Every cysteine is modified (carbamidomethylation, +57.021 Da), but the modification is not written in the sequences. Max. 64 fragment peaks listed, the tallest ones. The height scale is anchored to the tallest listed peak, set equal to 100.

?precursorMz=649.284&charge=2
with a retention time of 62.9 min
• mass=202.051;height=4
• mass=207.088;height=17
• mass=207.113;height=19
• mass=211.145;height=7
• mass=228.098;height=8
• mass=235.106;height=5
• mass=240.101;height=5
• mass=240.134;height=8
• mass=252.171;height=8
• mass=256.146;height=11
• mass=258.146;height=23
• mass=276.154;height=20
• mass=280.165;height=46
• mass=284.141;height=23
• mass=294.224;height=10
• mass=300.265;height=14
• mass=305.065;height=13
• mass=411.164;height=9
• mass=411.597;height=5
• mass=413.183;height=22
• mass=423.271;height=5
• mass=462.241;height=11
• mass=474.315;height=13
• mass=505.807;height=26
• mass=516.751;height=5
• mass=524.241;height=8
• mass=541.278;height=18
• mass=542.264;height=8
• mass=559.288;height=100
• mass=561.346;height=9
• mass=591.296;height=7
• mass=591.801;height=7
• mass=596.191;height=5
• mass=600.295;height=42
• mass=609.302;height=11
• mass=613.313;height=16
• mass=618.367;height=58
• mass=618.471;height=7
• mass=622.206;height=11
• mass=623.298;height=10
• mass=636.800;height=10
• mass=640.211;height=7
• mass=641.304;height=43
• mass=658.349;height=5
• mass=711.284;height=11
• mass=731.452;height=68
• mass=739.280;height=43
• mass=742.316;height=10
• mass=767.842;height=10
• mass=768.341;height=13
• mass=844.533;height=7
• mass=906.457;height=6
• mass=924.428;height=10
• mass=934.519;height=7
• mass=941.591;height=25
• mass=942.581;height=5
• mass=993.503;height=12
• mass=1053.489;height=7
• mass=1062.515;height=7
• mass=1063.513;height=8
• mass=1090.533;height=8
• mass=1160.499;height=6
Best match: HS(+79.97)STFVPWEK
Reliability: firm
Mods: phosphorylation on S2
Explained intensity: 49%
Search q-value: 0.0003
Organism: Homo sapiens
Stretches of unproven order: S3-F5, E9-K10
Assigned peaks: y2 (276.15); y3 (462.24); y4 (559.29); y5 (658.35); y8 (993.50); y9 (1160.50); b2 (305.07); b5 (640.21); b6 (739.28); y2-H2O (258.15); y4-H2O (541.28); y4-NH3 (542.26); y9-H3PO4 (1062.52); b2-H3PO4 (207.09); b5-H2O (622.21); b6-H3PO4 (641.30); b8-H3PO4 (924.43); b9-H3PO4 (1053.49); a6 (711.28); prec-H3PO4^2 (600.30); internal PW-CO (256.15); internal PW (284.14); internal PWE (413.18); y9-H3PO4 13C (1063.51)

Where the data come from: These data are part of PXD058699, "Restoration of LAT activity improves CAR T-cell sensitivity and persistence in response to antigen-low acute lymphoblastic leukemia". Sample species: Homo sapiens. Sample conditions: strain: Jurkat (CD22BBz CAR clone) co-incubated with NALM6; material: cells; time: 15 min co-incubation; extract: phosphopeptides (TiO2 and Fe-NTA enrichment); fraction: high pH fraction 5. Digest: trypsin. Instrument: Q Exactive HF-X, HCD.